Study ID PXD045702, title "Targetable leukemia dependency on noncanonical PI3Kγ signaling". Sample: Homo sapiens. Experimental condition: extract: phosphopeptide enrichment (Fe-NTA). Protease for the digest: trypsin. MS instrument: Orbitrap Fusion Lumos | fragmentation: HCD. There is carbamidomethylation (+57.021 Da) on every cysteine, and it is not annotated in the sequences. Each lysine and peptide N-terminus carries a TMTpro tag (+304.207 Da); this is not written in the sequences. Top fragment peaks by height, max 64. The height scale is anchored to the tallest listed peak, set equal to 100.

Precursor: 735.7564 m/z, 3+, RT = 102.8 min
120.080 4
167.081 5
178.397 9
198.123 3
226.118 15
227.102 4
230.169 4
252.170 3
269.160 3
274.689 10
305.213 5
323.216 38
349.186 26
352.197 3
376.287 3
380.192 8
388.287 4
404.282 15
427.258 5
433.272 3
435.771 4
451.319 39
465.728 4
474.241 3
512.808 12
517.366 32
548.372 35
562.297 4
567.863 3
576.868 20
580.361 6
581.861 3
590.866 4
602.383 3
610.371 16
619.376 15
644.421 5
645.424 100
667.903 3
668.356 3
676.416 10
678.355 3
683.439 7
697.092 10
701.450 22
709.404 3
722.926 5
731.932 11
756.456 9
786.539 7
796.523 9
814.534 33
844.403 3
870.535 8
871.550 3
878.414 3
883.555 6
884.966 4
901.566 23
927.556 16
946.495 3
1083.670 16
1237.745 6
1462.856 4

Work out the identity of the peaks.
451.319 -> y1, 548.372 -> y2, 274.689 -> y2^2, 645.424 -> y3, 323.216 -> y3^2, 870.535 -> y5, 435.771 -> y5^2, 927.556 -> y6, 512.808 -> y7^2, 404.282 -> b1, 517.366 -> b2, 701.450 -> b4, 814.534 -> b5, 901.566 -> b6, 756.456 -> y4-NH3, 427.258 -> y5-NH3^2, 683.439 -> b4-H2O, 796.523 -> b5-H2O, 883.555 -> b6-H2O, 1083.670 -> b8-H3PO4, 1237.745 -> b10-H3PO4, 1462.856 -> b12-H3PO4, 376.287 -> a1, 786.539 -> a5, 198.123 -> int PQ-CO, 226.118 -> int PQ, 380.192 -> int PGPQ, 305.213 -> intact tag

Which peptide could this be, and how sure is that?
VLPSISLS[+79.9663]PGPQPPK
Confidence: very strong, 98%

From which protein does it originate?
Cell cycle checkpoint control protein RAD9A (RAD9A, Q99638), residues 321 to 335.

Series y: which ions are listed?
y1, y2, y3, y5, y6 and y7.

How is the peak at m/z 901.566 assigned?
Ion b6 is the peak at m/z 901.566: the first 6 residues (VLPSIS), charge 1+.